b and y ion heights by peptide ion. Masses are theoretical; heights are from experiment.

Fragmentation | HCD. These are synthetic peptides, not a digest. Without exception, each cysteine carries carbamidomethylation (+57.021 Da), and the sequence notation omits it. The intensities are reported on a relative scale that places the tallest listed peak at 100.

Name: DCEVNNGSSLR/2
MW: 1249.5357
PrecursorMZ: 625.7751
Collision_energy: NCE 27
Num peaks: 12
175.12 17 y1
276.06 49 b2
288.20 4 y2
375.24 11 y3
405.11 60 b3
462.27 8 y4
504.18 17 b4
519.29 25 y5
633.33 28 y6
747.37 100 y7
846.44 55 y8
975.49 53 y9

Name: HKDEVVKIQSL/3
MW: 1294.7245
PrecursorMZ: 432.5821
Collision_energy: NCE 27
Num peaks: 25
110.07 14 immonium H
132.10 66 y1
191.10 2 b3++
219.13 60 y2
255.62 5 b4++
266.16 12 b2
305.15 35 b5++
344.22 2 y6++
347.19 4 y3
354.69 12 b6++
381.19 7 b3
418.73 13 b7++
458.28 2 y8++
475.28 23 b8++
510.23 19 b4
539.31 44 b9++
579.84 2 y10++
582.82 100 b10++
588.37 36 y5
609.30 33 b5
687.44 37 y6
708.37 30 b6
786.51 3 y7
836.46 6 b7
949.55 2 b8

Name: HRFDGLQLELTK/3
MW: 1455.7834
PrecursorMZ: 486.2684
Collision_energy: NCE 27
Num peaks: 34
147.11 25 y1
147.59 4 b2++
221.12 2 b3++
248.16 31 y2
278.63 45 b4++
294.17 4 b2
302.19 4 y5++
307.15 24 b5++
361.24 23 y3
363.69 40 b6++
366.22 5 y6++
422.76 2 y7++
427.72 100 b7++
441.24 1 b3
484.26 36 b8++
490.29 31 y4
548.78 61 b9++
556.26 7 b4
582.32 1 y10++
603.37 60 y5
605.32 14 b10++
613.28 34 b5
655.85 7 b11++
660.37 7 y11++
726.37 38 b6
731.43 33 y6
844.51 1 y7
854.43 14 b7
901.54 8 y8
967.51 2 b8
1016.56 1 y9
1096.55 5 b9
1163.63 1 y10
1209.64 1 b10

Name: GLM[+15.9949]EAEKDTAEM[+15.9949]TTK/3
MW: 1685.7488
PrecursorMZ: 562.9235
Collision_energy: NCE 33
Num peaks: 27
147.11 21 y1
171.11 51 b2
248.16 21 y2
318.15 17 b3
348.67 2 y6++
349.21 16 y3
399.19 4 y7++
445.70 1 b8++
447.19 3 b4
496.24 20 y4
518.23 4 b5
520.75 22 y9++
585.27 13 y10++
620.79 40 y11++
625.29 35 y5
647.27 4 b6
685.31 54 y12++
696.32 40 y6
758.83 100 y13++
775.37 2 b7
797.37 26 y7
890.39 7 b8
912.40 33 y8
991.44 3 b9
1040.49 12 y9
1169.54 6 y10
1240.57 5 y11

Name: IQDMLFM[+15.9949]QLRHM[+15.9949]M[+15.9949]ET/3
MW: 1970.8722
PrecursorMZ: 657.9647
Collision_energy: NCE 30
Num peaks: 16
120.07 28 y1
242.15 76 b2
357.18 36 b3
396.14 5 y3
539.24 6 y8++
543.18 9 y4
612.76 9 y9++
646.83 4 b10++
680.24 13 y5
686.30 34 y10++
715.36 5 b11++
742.84 31 y11++
808.36 20 y12++
836.34 13 y6
865.87 100 y13++
929.90 29 y14++

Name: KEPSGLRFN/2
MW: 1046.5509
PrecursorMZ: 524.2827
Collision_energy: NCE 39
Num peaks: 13
133.06 5 y1
258.14 9 b2
280.13 3 y2
355.20 2 b3
384.72 2 b7++
395.71 20 y7++
436.23 2 y3
549.31 3 y4
606.34 11 y5
693.37 29 y6
768.44 5 b7
790.42 100 y7
919.46 14 y8